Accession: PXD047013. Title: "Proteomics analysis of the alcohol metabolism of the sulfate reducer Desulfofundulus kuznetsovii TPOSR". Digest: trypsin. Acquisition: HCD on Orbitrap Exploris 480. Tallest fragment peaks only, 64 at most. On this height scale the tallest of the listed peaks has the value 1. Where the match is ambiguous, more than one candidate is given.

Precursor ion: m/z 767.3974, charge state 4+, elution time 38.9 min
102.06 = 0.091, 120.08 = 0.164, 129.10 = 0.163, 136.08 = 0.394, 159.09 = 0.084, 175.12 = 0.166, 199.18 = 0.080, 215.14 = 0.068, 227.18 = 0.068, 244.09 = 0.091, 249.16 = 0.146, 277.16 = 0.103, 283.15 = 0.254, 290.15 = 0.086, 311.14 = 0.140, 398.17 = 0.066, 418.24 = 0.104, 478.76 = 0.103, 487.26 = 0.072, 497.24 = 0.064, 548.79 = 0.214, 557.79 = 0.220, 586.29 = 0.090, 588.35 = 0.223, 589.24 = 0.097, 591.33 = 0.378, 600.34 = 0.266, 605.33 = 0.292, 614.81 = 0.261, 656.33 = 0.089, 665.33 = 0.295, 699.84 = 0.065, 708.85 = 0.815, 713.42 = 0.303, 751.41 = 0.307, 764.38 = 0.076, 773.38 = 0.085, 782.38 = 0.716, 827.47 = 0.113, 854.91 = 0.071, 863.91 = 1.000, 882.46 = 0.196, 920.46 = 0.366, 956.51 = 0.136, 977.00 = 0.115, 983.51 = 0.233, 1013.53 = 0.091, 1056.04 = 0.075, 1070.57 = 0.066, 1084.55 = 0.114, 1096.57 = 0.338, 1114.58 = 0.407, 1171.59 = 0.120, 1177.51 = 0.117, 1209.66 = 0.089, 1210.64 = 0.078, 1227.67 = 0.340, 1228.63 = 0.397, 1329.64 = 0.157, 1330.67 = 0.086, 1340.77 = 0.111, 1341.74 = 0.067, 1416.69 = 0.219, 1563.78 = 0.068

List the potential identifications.
KAASELINEGTLIYFSTGSTTMYGLKDR - 0.99

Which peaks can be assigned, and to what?
102.06 → E immonium
120.08 → F immonium
136.08 → Y immonium
175.12 → y1
199.18 → int(LI-28)
215.14 → int(TL)
227.18 → int(LI)
244.09 → int(NE)
249.16 → int(IY-28)
277.16 → int(IY)
283.15 → int(YF-28)
290.15 → y2
311.14 → int(YF)
398.17 → int(YFS)
418.24 → y3
478.76 → b9^2+
487.26 → b5
548.79 → b11-18^2+
557.79 → b11^2+
586.29 → y10^2+
588.35 → y5
600.34 → b6
605.33 → b12-18^2+
614.81 → y11^2+
656.33 → y12-18^2+
665.33 → y12^2+
699.84 → y13-18^2+
708.85 → y13^2+
713.42 → b7
751.41 → y6
773.38 → y14-18^2+
782.38 → y14^2+
827.47 → b8
854.91 → y15-18^2+
863.91 → y15^2+
882.46 → y7
920.46 → y16^2+
956.51 → b9
977.00 → y17^2+
983.51 → y8
1013.53 → b10
1056.04 → y19^2+
1084.55 → y9
1096.57 → b11-18
1114.58 → b11
1171.59 → y10
1209.66 → b12-18
1210.64 → b12-17
1227.67 → b12
1228.63 → y11
1329.64 → y12
1340.77 → b13
1416.69 → y13
1563.78 → y14

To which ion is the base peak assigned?
For m/z 863.91, the assignment is y15^2+: the last 15 residues (YFSTGSTTMYGLKDR), charge 2+.